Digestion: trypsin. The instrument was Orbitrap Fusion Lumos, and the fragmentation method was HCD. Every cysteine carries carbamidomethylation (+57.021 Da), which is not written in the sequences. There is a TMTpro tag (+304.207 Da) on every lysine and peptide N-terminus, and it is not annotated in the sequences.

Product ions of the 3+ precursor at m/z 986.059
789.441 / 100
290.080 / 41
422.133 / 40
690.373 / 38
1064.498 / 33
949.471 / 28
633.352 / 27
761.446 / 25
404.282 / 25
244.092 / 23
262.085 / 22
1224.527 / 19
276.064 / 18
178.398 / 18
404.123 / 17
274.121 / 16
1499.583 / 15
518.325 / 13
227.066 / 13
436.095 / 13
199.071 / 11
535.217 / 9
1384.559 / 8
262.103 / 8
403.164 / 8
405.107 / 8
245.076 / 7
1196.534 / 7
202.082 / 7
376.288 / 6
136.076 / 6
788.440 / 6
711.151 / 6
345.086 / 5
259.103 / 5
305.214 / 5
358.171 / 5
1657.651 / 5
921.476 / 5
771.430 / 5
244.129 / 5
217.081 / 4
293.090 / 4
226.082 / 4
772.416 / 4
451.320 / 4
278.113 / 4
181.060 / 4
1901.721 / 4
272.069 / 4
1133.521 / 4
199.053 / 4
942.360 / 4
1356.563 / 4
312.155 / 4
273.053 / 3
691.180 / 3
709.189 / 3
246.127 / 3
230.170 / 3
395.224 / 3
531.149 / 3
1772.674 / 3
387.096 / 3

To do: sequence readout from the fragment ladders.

The precursor, m/z 986.059 with charge state 3+, has neutral mass 2955.155 Da.

y ions: C-terminus first, starting mass water plus a proton (19.018):
y2 262.103: +243.085 = a gap that fits D + Q, or E + N, or G + W (order open)
y3 422.133: +160.030 = C(+57.02)
y4 535.217: +113.084 = L/I
Spacing between the final y ion and MH+: 2420.95 = a gap of unknown composition

b series read N-terminus first; origin at a proton (1.007):
b1 404.282: +403.275 = V with the terminal +304.21
b2 518.325: +114.043 = N
b3 633.352: +115.027 = D
b4 690.373: +57.021 = G
b5 789.441: +99.068 = V
b6 949.471: +160.030 = C(+57.02)
b7 1064.498: +115.027 = D
b8 1224.527: +160.029 = C(+57.02)
b9 1384.559: +160.032 = C(+57.02)
b10 1499.583: +115.024 = D
b12 1657.651: +158.068 = a gap that fits A + S, or G + T (order open)
b13 1772.674: +115.023 = D
b14 1901.721: +129.047 = E

Given the precursor mass, the b ion at 1901.721 and the y ion at 535.217 break bonds that are 520.23 apart: a gap of unknown composition

From these steps alone: VNDGVCDCCD[gap 158.068]DE[gap 520.23]LC[gap 243.085]. Any L could be I.

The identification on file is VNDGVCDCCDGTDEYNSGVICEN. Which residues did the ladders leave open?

Gap 158.068 -> GT (158.069)
Gap 520.23 -> YNSGV (520.228)
Gap 243.085 -> EN (243.086)
Total: 2955.159 Da calculated, 2955.155 Da from the precursor.

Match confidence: high
Ion assignments:
136.076  imm. Y
199.071  internal-TD-H2O
202.082  internal-NS
217.081  internal-TD
244.092  y2-H2O
244.129  internal-SGV
245.076  y2-NH3
246.127  internal-IC-CO
259.103  internal-NSG
262.085  internal-CE-CO
262.103  y2
272.069  internal-CE-H2O
274.121  internal-IC
276.064  internal-CD
278.113  internal-YN
290.080  internal-CE
305.214  whole tag
358.171  internal-NSGV
376.288  a1
403.164  internal-ICE
404.123  y3-H2O
404.282  b1
405.107  y3-NH3
422.133  y3
436.095  internal-CDC
518.325  b2
535.217  y4
633.352  b3
690.373  b4
761.446  a5
771.430  b5-H2O
772.416  b5-NH3
789.441  b5
921.476  a6
949.471  b6
1064.498  b7
1196.534  a8
1224.527  b8
1356.563  a9
1384.559  b9
1499.583  b10
1657.651  b12
1772.674  b13
1901.721  b14